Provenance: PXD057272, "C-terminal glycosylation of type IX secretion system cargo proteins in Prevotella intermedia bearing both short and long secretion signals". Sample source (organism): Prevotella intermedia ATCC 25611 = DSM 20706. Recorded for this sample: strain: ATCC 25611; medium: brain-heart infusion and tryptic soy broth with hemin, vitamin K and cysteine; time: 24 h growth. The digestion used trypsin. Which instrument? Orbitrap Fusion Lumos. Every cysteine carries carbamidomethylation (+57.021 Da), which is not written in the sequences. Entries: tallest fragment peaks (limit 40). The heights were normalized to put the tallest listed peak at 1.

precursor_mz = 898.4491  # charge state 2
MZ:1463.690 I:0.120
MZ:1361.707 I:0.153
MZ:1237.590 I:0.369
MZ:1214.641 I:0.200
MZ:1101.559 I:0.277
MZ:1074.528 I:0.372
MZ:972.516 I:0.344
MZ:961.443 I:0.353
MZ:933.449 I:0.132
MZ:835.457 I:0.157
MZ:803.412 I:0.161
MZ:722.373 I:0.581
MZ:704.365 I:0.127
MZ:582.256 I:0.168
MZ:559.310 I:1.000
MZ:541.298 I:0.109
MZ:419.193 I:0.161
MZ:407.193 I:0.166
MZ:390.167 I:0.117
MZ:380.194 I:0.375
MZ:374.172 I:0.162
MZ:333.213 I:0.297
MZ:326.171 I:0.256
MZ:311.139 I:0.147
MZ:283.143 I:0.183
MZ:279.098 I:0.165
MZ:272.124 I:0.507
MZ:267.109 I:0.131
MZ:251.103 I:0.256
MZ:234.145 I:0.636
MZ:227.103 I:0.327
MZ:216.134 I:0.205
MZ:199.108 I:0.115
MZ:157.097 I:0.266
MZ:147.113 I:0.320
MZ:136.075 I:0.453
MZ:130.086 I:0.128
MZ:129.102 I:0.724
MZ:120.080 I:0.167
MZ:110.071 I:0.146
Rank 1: GVDYFIEHIYPEVSK
Conf.: 0.99
Modified residues: none
Elemental formula: C85H122N18O25
Theoretical neutral mass: 1794.8829 Da
Error: +0.4 ppm
Explained intensity: 94%
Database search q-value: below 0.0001
Taxon: Prevotella intermedia
Residues whose order the peaks leave open: G1-V2, P11-E12
Explained peaks:
147.113	y1
234.145	y2
333.213	y3
559.310	y5
722.373	y6
835.457	y7
972.516	y8
1101.559	y9
1214.641	y10
1361.707	y11
157.097	b2
272.124	b3
582.256	b5
961.443	b8
1074.528	b9
1237.590	b10
1463.690	b12
130.086	y1-NH3
216.134	y2-H2O
541.298	y5-H2O
704.365	y6-H2O
129.102	a2
933.449	a8
199.108	internal PE-CO
227.103	internal PE
251.103	internal DY-CO
267.109	internal EH
279.098	internal DY
283.143	internal YF-CO
311.139	internal YF
326.171	internal PEV
380.194	internal IEH
390.167	internal YPE
110.071	imm. H
120.080	imm. F
136.075	imm. Y